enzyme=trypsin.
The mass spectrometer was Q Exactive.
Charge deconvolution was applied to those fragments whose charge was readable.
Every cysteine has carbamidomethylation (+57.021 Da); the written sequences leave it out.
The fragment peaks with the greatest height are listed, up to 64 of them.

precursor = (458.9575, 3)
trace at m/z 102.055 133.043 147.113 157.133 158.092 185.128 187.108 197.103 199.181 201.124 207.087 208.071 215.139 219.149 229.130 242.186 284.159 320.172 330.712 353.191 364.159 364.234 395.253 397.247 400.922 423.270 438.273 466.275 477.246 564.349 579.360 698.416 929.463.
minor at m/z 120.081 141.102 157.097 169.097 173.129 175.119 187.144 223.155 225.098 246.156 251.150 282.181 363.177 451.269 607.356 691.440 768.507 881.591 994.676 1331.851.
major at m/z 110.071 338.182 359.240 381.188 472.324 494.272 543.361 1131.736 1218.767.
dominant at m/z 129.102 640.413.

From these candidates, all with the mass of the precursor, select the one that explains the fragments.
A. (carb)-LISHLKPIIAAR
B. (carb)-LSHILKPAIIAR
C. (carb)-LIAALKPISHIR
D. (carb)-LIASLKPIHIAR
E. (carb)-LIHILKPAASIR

(carb)-LSHILKPAIIAR, option B.

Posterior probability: 0.90
Identified fragments: 110.071 = immonium H | 129.102 = a1 | 141.102 = int(PA-CO) | 157.097 = b1 | 157.133 = int(AI-CO) | 158.092 = y1-NH3 | 169.097 = int(PA) | 175.119 = y1 | 185.128 = int(AI) | 197.103 = int(SH-CO) | 207.087 = int(SH-H2O) | 223.155 = int(HI-CO) | 225.098 = int(SH) | 229.130 = y2-NH3 | 242.186 = int(LK) | 246.156 = y2 | 251.150 = int(HI) | 282.181 = int(PAI) | 320.172 = int(SHI-H2O) | 338.182 = int(SHI) | 353.191 = a3 | 359.240 = y3 | 363.177 = b3-H2O | 364.234 = int(HIL) | 381.188 = b3 | 451.269 = int(SHIL) | 466.275 = a4 | 472.324 = y4 | 494.272 = b4 | 543.361 = y5 | 579.360 = a5 | 607.356 = b5 | 640.413 = y6 | 768.507 = y7 | 881.591 = y8 | 994.676 = y9 | 1131.736 = y10 | 1218.767 = y11